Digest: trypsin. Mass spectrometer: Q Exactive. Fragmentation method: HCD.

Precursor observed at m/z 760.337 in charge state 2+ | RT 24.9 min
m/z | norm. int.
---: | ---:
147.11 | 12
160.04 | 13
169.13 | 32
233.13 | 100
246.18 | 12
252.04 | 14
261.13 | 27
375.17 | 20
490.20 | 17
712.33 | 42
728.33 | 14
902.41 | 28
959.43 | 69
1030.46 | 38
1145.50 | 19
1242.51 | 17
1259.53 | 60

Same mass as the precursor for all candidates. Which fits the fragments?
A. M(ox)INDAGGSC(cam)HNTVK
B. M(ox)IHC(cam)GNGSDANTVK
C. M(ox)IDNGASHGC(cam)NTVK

Answer: A

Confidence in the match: 0.99
Fragment assignments: 147.11 y1; 233.13 a2; 246.18 y2; 261.13 b2; 375.17 b3; 490.20 b4; 728.33 p-CH4SO²⁺; 902.41 y8; 959.43 y9; 1030.46 y10; 1145.50 y11; 1242.51 y12-NH3; 1259.53 y12